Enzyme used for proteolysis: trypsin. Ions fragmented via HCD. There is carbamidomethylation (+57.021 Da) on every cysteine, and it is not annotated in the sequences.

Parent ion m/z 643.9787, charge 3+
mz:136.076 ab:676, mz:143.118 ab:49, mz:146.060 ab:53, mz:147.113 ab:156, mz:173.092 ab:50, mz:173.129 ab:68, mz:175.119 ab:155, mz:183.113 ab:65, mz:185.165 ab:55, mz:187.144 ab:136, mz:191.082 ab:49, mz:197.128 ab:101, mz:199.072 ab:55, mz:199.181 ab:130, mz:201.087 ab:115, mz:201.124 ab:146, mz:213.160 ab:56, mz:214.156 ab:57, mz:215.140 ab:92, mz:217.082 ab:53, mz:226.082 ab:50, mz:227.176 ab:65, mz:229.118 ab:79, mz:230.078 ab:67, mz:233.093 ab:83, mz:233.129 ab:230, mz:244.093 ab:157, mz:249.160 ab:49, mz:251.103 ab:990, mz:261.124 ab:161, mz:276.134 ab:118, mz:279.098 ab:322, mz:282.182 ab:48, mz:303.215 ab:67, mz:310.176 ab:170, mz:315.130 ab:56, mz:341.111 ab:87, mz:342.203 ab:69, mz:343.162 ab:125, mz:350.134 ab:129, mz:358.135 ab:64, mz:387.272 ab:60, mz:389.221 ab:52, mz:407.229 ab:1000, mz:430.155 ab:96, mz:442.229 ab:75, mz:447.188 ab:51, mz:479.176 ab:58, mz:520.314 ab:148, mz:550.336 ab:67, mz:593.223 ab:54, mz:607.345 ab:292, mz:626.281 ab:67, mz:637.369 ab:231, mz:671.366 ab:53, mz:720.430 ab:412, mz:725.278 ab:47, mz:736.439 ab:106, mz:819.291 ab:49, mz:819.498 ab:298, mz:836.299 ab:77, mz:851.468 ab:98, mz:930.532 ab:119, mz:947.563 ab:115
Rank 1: DYAENDQFQVLSLPYK
Certainty: firm
Modified residues: none
Monoisotopic mass: 1928.9156 Da
Precursor error: -0.7 ppm
Bonds covered: 13 of 15
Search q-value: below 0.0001
Neutral mass: 1928.914 Da
Labelled peaks:
mz:136.076 ab:676 immonium Y, mz:143.118 ab:49 unknown, mz:146.060 ab:53 unknown, mz:147.113 ab:156 y1, mz:173.092 ab:50 internal-AE-CO, mz:173.129 ab:68 internal-LS-CO, mz:175.119 ab:155 unknown, mz:183.113 ab:65 internal-LS-H2O, mz:185.165 ab:55 internal-VL-CO, mz:187.144 ab:136 unknown, mz:191.082 ab:49 unknown, mz:197.128 ab:101 unknown, mz:199.072 ab:55 unknown, mz:199.181 ab:130 unknown, mz:201.087 ab:115 internal-AE, mz:201.124 ab:146 internal-LS, mz:213.160 ab:56 internal-VL, mz:214.156 ab:57 unknown, mz:215.140 ab:92 unknown, mz:217.082 ab:53 unknown, mz:226.082 ab:50 internal-EN-H2O, mz:227.176 ab:65 unknown, mz:229.118 ab:79 unknown, mz:230.078 ab:67 internal-ND, mz:233.093 ab:83 unknown, mz:233.129 ab:230 internal-PY-CO, mz:244.093 ab:157 internal-EN, mz:249.160 ab:49 unknown, mz:251.103 ab:990 a2, mz:261.124 ab:161 internal-PY, mz:276.134 ab:118 internal-QF, mz:279.098 ab:322 b2, mz:282.182 ab:48 unknown, mz:303.215 ab:67 unknown, mz:310.176 ab:170 y2, mz:315.130 ab:56 internal-AEN, mz:341.111 ab:87 unknown, mz:342.203 ab:69 unknown, mz:343.162 ab:125 unknown, mz:350.134 ab:129 b3, mz:358.135 ab:64 internal-NDQ, mz:387.272 ab:60 unknown, mz:389.221 ab:52 y3-H2O, mz:407.229 ab:1000 y3, mz:430.155 ab:96 internal-AEND, mz:442.229 ab:75 unknown, mz:447.188 ab:51 unknown, mz:479.176 ab:58 b4, mz:520.314 ab:148 y4, mz:550.336 ab:67 unknown, mz:593.223 ab:54 b5, mz:607.345 ab:292 y5, mz:626.281 ab:67 unknown, mz:637.369 ab:231 unknown, mz:671.366 ab:53 unknown, mz:720.430 ab:412 y6, mz:725.278 ab:47 unknown, mz:736.439 ab:106 unknown, mz:819.291 ab:49 unknown, mz:819.498 ab:298 y7, mz:836.299 ab:77 b7, mz:851.468 ab:98 unknown, mz:930.532 ab:119 y8-NH3, mz:947.563 ab:115 y8